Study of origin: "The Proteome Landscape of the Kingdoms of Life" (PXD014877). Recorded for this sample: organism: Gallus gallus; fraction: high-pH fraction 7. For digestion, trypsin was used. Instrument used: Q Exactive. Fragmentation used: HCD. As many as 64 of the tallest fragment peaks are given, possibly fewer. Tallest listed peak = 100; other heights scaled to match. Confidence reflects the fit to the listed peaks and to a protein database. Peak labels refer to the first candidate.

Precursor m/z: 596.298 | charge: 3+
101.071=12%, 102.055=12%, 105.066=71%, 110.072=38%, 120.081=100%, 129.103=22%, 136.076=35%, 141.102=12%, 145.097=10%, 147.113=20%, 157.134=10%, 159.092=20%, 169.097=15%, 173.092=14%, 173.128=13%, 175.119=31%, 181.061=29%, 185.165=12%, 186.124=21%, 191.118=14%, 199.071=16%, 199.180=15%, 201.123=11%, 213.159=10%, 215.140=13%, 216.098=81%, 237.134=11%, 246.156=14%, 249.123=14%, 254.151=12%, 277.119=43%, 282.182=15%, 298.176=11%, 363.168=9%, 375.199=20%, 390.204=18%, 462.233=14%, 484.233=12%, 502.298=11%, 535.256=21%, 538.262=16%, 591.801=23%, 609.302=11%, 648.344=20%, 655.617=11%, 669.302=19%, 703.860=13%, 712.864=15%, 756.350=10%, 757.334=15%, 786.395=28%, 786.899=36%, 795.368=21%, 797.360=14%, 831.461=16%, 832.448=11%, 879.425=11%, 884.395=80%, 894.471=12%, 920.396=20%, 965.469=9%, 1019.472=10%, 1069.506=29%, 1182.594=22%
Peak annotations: 175.119: y1, 375.199: y3, 538.262: y4, 669.302: y5, 797.360: y6, 884.395: y7, 1069.506: y8, 535.256: y8 2+, 1182.594: y9, 591.801: y9 2+, 648.344: y10 2+, 712.864: y11 2+, 786.395: y12 2+, 216.098: b2, 363.168: b3, 703.860: y11-H2O 2+, 199.071: b2-NH3, 249.123: internal FE-CO, 277.119: internal FE, 390.204: internal FEI, 101.071: imm. Q, 102.055: imm. E, 120.081: imm. F, 136.076: imm. Y, 786.899: y12 2+ isotope
Rank 1: SQFEILK(cam)SQMYAER, probability 0.90
Mods: carbamidomethylation on K7
Theoretical neutral mass: 1785.8720 Da
Share of listed intensity explained: 54%
Bonds covered: 11 of 13
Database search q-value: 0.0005
Order not fixed by the main ion series: S1-Q2, A12-E13